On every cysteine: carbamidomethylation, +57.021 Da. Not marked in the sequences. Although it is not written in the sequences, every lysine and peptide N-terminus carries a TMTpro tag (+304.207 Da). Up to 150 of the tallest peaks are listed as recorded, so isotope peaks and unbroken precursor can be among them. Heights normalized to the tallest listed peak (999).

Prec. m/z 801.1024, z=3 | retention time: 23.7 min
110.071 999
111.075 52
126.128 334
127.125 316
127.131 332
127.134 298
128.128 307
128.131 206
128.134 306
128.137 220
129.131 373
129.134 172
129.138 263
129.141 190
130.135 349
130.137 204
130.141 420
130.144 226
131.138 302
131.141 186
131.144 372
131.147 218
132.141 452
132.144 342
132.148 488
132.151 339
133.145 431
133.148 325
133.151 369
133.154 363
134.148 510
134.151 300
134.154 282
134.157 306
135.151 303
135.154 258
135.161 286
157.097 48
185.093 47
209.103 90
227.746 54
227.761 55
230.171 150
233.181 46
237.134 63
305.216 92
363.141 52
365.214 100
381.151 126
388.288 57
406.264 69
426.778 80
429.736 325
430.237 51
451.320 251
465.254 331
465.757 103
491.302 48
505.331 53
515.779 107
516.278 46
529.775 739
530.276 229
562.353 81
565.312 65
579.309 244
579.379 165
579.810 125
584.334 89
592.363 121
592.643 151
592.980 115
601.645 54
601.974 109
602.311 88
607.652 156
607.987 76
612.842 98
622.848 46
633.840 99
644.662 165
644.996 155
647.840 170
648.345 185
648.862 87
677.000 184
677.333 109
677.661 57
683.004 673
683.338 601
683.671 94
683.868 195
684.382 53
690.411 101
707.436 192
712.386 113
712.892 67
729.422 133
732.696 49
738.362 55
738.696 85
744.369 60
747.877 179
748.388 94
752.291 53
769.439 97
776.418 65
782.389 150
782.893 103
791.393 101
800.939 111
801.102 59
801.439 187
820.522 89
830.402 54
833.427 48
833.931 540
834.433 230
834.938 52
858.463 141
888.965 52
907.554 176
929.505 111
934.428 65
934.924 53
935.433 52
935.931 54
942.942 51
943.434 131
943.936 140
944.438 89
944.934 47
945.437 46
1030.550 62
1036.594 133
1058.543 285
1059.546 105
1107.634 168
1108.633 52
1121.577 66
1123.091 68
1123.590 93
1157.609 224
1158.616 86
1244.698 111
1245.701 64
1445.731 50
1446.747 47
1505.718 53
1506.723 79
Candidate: TVSHEAEVHAESLQQK, 0.99
Formula: C91[13C]14H171N25[15N]4O34; Calculated mass: 2400.2894 Da; Error: -1.7 ppm; Explained intensity: 71%; Cleavages seen: 15 of 15; From protein: Golgin subfamily B member 1 (GOLGB1, Q14789); Protein positions: 1358-1373; Measured neutral mass: 2400.285 Da; Residues whose order the peaks leave open: none
Assigned peaks: 110.071 [immonium H], 111.075 [immonium H isotope], 126.128 [reporter], 127.125 [reporter], 127.131 [reporter], 127.134 [reporter], 128.128 [reporter], 128.131 [reporter], 128.134 [reporter], 128.137 [reporter], 129.131 [reporter], 129.134 [reporter], 129.138 [reporter], 129.141 [reporter], 130.135 [reporter], 130.137 [reporter], 130.141 [reporter], 130.144 [reporter], 131.138 [reporter], 131.141 [reporter], 131.144 [reporter], 131.147 [reporter], 132.141 [reporter], 132.144 [reporter], 132.148 [reporter], 132.151 [reporter], 133.145 [reporter], 133.148 [reporter], 133.151 [reporter], 133.154 [reporter], 134.148 [reporter], 134.151 [reporter], 134.154 [reporter], 134.157 [reporter], 135.151 [reporter], 135.154 [reporter], 135.161 [reporter], 209.103 [internal HA], 237.134 [internal VH], 305.216 [whole tag], 365.214 [b4 2+], 406.264 [b1], 429.736 [b5 2+], 430.237 [b5 2+ isotope], 451.320 [y1], 465.254 [b6 2+], 465.757 [b6 2+ isotope], 505.331 [b2], 529.775 [b7 2+], 530.276 [b7 2+ isotope], 562.353 [y2-NH3], 579.309 [b8 2+], 579.379 [y2], 579.810 [b8 2+ isotope], 592.363 [b3], 622.848 [y8 2+], 647.840 [b9 2+], 648.345 [b9 2+ isotope], 690.411 [y3-NH3], 707.436 [y3], 729.422 [b4], 747.877 [b11 2+], 782.389 [b12-H2O 2+], 782.893 [b12-H2O 2+ isotope], 791.393 [b12 2+], 801.102 [precursor 3+], 820.522 [y4], 858.463 [b5], 907.554 [y5], 929.505 [b6], 1030.550 [a7], 1036.594 [y6], 1058.543 [b7], 1059.546 [b7 isotope], 1107.634 [y7], 1108.633 [y7 isotope], 1157.609 [b8], 1158.616 [b8 isotope], 1244.698 [y8], 1245.701 [y8 isotope]

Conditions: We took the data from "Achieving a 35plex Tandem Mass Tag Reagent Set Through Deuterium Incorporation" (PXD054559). The biological source of the sample is Homo sapiens. Sample details: material: cells. Protease: trypsin. Fragmentation used: HCD.